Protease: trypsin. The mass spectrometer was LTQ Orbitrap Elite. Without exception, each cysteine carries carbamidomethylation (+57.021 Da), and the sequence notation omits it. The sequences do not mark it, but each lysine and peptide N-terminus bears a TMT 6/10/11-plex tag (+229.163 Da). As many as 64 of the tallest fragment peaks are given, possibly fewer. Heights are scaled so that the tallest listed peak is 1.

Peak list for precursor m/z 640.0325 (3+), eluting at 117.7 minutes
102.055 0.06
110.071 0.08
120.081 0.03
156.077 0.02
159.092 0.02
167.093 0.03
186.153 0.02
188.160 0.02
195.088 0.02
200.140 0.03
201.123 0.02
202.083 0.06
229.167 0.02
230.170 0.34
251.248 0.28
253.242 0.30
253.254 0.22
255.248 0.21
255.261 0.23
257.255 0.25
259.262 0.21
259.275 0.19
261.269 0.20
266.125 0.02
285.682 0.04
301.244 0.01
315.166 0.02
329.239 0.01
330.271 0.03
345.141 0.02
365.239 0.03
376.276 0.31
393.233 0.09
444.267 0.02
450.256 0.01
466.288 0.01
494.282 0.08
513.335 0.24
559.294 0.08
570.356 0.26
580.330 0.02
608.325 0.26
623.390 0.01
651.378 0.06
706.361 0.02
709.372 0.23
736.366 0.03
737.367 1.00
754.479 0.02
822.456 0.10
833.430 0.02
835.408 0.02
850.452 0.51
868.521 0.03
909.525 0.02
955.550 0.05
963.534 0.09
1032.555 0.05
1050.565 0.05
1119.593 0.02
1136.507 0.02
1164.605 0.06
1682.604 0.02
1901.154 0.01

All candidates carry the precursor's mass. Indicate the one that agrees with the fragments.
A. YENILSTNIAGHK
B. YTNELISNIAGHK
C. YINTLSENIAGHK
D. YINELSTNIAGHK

Answer: B

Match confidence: firm, 99%
Peaks accounted for:
737.367 b4
850.452 b5
230.170 cleaved tag
376.276 y1
570.356 y3
608.325 b3
513.335 y2
709.372 a4
822.456 a5
393.233 b1
963.534 b6
110.071 H immonium
494.282 b2
1164.605 b8
202.083 internal SN
102.055 E immonium
1032.555 b7-H2O
955.550 y7
1050.565 b7
285.682 y3(2+)
365.239 a1
868.521 y6
167.093 internal GH-CO
195.088 internal GH
580.330 a3
754.479 y5
315.166 internal ISN
833.430 b5-NH3
345.141 internal TNE
266.125 internal AGH
201.123 internal IS
466.288 a2
Probable co-eluting peptide: VDDFEWDKRPTSTFK/4 at m/z 640.35, with b2 444.267, b3 559.294, b4 706.361, b5 835.408, y6 909.525, b7 1136.507